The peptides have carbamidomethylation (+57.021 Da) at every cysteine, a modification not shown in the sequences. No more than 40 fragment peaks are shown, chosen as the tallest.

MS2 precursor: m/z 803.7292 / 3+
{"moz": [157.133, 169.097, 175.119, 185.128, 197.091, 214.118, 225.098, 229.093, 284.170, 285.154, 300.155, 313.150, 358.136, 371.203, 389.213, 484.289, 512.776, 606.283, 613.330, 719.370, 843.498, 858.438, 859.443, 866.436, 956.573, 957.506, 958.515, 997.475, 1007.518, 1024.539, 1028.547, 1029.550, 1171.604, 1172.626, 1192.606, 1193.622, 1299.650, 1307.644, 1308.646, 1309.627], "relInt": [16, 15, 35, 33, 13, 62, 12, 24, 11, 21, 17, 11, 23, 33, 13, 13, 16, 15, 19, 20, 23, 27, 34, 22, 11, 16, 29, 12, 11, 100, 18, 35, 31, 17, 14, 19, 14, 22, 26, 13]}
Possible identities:
* VNATLTEM[Oxidation]YAQFPNTVEISHK, probability 0.90
Modifications: oxidation on M8; Molecular formula: C106H165N27O35S; Theoretical neutral mass: 2408.1682 Da; Mass error: -1.0 ppm; Cleavages seen: 9 of 20; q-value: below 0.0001; Protein match: Twin-arginine translocation pathway signal sequence domain protein, putative (SPO2077, Q5LRP8); Protein positions: 43-63; Protein's organism: Ruegeria pomeroyi; Neutral mass: 2408.166 Da
Assigned peaks: 197.09 -> b2-NH3; 214.12 -> b2; 284.17 -> y2; 285.15 -> b3; 313.15 -> internal PNT; 371.20 -> y3; 484.29 -> y4; 512.78 -> y9 2+; 613.33 -> y5; 1007.52 -> y9-NH3; 1024.54 -> y9; 1171.60 -> y10; 1299.65 -> y11
Apparently also in the isolation window: LAIDYAVNNAGIVDR, 2+, precursor 802.42. Ions: 175.12 -> y1; 185.13 -> b2; 389.21 -> y3; 858.44 -> y8; 957.51 -> y9; 1028.55 -> y10

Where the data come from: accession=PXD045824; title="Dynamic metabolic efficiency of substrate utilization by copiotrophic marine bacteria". Species listed for the study: Alteromonas macleodii and Ruegeria pomeroyi DSS-3. Recorded for this sample: strain: DSS-3; material: cells; medium: acetate. The peptides result from digestion with trypsin. The instrument in this experiment was Orbitrap Fusion.